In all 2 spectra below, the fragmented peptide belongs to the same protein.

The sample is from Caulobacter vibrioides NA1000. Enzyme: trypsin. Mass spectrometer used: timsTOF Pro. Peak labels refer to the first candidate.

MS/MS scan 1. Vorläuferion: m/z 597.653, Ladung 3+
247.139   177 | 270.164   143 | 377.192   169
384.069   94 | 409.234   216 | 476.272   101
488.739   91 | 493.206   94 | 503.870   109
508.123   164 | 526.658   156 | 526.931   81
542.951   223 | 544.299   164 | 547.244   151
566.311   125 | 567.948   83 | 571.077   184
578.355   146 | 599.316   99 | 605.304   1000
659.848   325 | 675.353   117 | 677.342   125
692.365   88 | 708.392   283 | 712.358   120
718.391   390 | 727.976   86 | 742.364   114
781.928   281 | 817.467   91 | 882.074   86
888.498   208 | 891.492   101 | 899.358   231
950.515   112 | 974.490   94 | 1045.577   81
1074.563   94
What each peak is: y4 476.272, y5 +E 605.304, y6 +L 718.391, y7 +V 817.467, y7²⁺ 409.234, y8 +A 888.498, y10²⁺ +KD 566.311, y13²⁺ +VAN 708.392, y14²⁺ +F 781.928, b9 974.490
First choice: DIFVANKDAVLEMLGR (very strong, 99%)

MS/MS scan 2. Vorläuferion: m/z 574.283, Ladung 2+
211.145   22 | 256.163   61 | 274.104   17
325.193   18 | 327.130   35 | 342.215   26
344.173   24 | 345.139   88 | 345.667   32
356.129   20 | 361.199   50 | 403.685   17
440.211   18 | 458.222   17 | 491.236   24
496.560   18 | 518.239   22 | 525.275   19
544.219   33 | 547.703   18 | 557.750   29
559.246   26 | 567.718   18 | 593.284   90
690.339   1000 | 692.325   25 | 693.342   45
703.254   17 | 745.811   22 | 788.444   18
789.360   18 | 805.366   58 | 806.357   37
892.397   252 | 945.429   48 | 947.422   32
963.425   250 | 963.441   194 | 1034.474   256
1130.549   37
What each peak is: y2 +WR 361.199, y4 +TM 593.284, y5 +P 690.339, y5²⁺ 345.667, y6 +D 805.366, y7 +S 892.397, y8 +A 963.441, y9 +A 1034.474, b3 +IAA 256.163, b5 +SD 458.222, y2-NH3 344.173, y8-H2O 945.429, b4-H2O 325.193, b5-H2O 440.211, int ASD 274.104, int AASD 345.139
First choice: IAASDPTMWR (very strong, 99%)

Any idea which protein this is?
prephenate dehydrogenase (CCNA_02307, A0A0H3CA35).

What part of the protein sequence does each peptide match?
IAASDPTMWR (234-243), DIFVANKDAVLEMLGR (244-259).

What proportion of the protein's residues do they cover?
26 of its 312 residues (8%).